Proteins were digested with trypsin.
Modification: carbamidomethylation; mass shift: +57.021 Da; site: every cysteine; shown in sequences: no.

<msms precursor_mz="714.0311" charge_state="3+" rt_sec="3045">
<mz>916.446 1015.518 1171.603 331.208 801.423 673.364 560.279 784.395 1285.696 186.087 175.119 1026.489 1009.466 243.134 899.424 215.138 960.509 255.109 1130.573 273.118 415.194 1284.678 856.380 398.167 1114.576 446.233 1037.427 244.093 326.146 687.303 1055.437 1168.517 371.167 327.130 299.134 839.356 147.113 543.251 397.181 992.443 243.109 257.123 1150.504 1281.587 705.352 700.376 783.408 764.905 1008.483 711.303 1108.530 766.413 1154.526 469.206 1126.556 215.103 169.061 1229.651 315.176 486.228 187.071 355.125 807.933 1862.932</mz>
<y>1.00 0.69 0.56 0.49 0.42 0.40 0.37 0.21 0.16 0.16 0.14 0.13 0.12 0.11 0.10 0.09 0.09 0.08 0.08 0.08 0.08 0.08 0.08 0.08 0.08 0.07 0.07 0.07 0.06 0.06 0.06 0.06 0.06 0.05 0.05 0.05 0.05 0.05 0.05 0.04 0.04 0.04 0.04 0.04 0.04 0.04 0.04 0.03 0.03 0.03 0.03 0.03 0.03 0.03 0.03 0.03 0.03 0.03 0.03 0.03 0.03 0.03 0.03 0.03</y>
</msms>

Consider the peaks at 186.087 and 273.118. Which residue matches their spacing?
The interval measures 87.031 and matches serine (S), residue mass 87.032.

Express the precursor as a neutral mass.
2139.071 Da, found by subtracting 1.00728 from the m/z and multiplying the difference by 3.

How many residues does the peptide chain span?
The peptide is 21 residues long.

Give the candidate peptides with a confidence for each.
ANSAAANQQLGVVDQLNDGVR
Match probability: 0.99

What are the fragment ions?
y1	175.12
y3	331.21
y4	446.23
y5	560.28
y6	673.36
y7	801.42
y8	916.45
y9	1015.52
y10	1114.58
y11	1171.60
y12	1284.68
b2	186.09
b3	273.12
b5	415.19
b6	486.23
b9	856.38
b11	1026.49
y5-NH3	543.25
y7-H2O	783.41
y7-NH3	784.40
y8-NH3	899.42
b2-NH3	169.06
b3-H2O	255.11
b4-H2O	326.15
b4-NH3	327.13
b5-H2O	397.18
b5-NH3	398.17
b6-NH3	469.21
b8-NH3	711.30
b9-NH3	839.36
b11-H2O	1008.48
b11-NH3	1009.47
b12-NH3	1108.53
int VD	215.10
int NQ	243.11
int DQ	244.09
int QQ	257.12
int NQQ	371.17

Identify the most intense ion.
Peak at m/z 916.446, assigned y8: the last 8 residues (DQLNDGVR), charge 1+.

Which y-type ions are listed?
y1, y3, y4, y5, y6, y7, y8, y9, y10, y11 and y12.

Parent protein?
PLC-like phosphodiesterase (SMACR_03117, A0A8S8ZY60), residues 161 to 181.